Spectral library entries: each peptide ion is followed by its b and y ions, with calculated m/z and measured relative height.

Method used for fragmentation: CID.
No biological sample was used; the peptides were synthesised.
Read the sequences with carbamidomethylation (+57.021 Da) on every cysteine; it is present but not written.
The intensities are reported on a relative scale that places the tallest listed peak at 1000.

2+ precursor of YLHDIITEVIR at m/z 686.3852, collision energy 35
277.155 [6] [b2+]
288.203 [9] [y2+]
309.184 [1] [y5++]
365.727 [1] [y6++]
378.208 [1] [b6++]
387.271 [29] [y3+]
414.214 [88] [b3+]
422.269 [1] [y7++]
428.732 [1] [b7++]
493.253 [1] [b8++]
516.314 [33] [y4+]
529.241 [80] [b4+]
542.787 [2] [b9++]
548.311 [1000] [y9++]
599.329 [3] [b10++]
604.854 [51] [y10++]
617.362 [145] [y5+]
642.325 [122] [b5+]
730.446 [245] [y6+]
755.409 [58] [b6+]
843.530 [183] [y7+]
856.456 [16] [b7+]
958.557 [294] [y8+]
985.499 [16] [b8+]
1084.567 [17] [b9+]
1095.616 [69] [y9+]
1197.651 [14] [b10+]
1208.700 [1] [y10+]

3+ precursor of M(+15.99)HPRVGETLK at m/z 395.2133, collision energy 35
143.054 [9] [b2++]
147.113 [38] [y1+]
181.126 [5] [y3++]
191.581 [23] [b3++]
245.647 [46] [y4++]
260.197 [3] [y2+]
269.631 [37] [b4++]
274.158 [10] [y5++]
285.102 [186] [b2+]
319.166 [31] [b5++]
323.692 [23] [y6++]
347.676 [26] [b6++]
382.154 [12] [b3+]
401.743 [14] [y7++]
412.198 [30] [b7++]
450.269 [1000] [y8++]
462.721 [101] [b8++]
518.799 [114] [y9++]
519.263 [116] [b9++]
547.309 [19] [y5+]
646.377 [14] [y6+]
823.388 [3] [b7+]
924.436 [5] [b8+]

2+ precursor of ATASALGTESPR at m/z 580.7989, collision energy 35
173.092 [13] [b2+]
175.119 [18] [y1+]
244.129 [12] [b3+]
272.172 [192] [y2+]
323.661 [7] [y6++]
331.161 [25] [b4+]
359.204 [272] [y3+]
380.203 [14] [y7++]
402.198 [122] [b5+]
459.238 [47] [y9++]
488.246 [192] [y4+]
494.757 [158] [y10++]
515.282 [352] [b6+]
545.280 [158] [y11++]
572.304 [688] [b7+]
589.294 [158] [y5+]
646.315 [1000] [y6+]
673.352 [41] [b8+]
759.400 [479] [y7+]
802.394 [132] [b9+]
830.437 [203] [y8+]
889.426 [135] [b10+]
917.469 [193] [y9+]
986.479 [12] [b11+]
988.506 [58] [y10+]
1089.553 [3] [y11+]

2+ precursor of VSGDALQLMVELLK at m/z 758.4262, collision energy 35
244.129 [8] [b3+]
260.197 [152] [y2+]
359.156 [3] [b4+]
373.281 [184] [y3+]
423.262 [6] [y7++]
430.193 [4] [b5+]
487.291 [53] [y8++]
502.324 [17] [y4+]
543.277 [3] [b6+]
579.352 [16] [y10++]
601.392 [103] [y5+]
665.376 [47] [y12++]
671.336 [1000] [b7+]
732.432 [23] [y6+]
784.420 [8] [b8+]
845.516 [310] [y7+]
915.460 [4] [b9+]
973.575 [8] [y8+]
1014.529 [22] [b10+]
1086.659 [4] [y9+]
1143.571 [172] [b11+]
1157.696 [5] [y10+]
1256.656 [209] [b12+]
1272.723 [18] [y11+]
1369.740 [198] [b13+]
1416.777 [1] [y13+]

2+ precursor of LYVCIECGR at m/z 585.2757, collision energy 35
175.119 [22] [y1+]
232.140 [53] [y2+]
261.110 [119] [y4++]
277.155 [521] [b2+]
376.223 [179] [b3+]
392.171 [181] [y3+]
397.668 [59] [y6++]
447.202 [690] [y7++]
521.214 [491] [y4+]
528.734 [100] [y8++]
536.254 [126] [b4+]
634.298 [348] [y5+]
649.338 [184] [b5+]
778.380 [172] [b6+]
794.328 [919] [y6+]
893.397 [1000] [y7+]
938.411 [46] [b7+]
995.432 [38] [b8+]
1056.460 [36] [y8+]